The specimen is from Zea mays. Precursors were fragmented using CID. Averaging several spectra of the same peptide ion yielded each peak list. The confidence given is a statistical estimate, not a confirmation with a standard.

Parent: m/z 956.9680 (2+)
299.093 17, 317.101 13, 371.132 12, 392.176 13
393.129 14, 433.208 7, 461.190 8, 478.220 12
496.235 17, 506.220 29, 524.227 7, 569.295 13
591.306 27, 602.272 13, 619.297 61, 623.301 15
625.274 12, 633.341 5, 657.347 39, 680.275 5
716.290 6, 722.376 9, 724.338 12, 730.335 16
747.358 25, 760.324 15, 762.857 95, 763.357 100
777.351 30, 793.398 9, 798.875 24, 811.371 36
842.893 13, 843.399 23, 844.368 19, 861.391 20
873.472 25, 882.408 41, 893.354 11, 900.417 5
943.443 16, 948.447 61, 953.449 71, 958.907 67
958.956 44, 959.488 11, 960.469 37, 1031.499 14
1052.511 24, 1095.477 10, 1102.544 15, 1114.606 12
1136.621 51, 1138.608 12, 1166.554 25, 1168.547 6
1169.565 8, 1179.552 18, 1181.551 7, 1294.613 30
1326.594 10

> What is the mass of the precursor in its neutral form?
The expression (m/z − 1.00728) × 2 evaluates to 1911.921 Da.

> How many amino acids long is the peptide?
17 residues.

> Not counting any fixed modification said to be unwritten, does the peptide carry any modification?
Negative.

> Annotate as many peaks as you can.
496.24 y4 | 625.27 y5 | 724.34 y6 | 811.37 y7 | 882.41 y8 | 953.45 y9 | 1052.51 y10 | 1166.55 y11 | 1294.61 y12 | 842.89 y15++ | 900.42 y16++ | 392.18 b3 | 506.22 b4 | 619.30 b5 | 747.36 b6 | 861.39 b7 | 960.47 b8 | 1031.50 b9 | 1102.54 b10 | 478.22 y4-H2O | 602.27 b5-NH3 | 730.34 b6-NH3 | 843.40 b7-H2O | 844.37 b7-NH3 | 943.44 b8-NH3 | 591.31 a5 | 948.45 p-NH3++ | 393.13 int(DYN)

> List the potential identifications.
IDYNIQNVAASVEEGYK
Conf.: near certain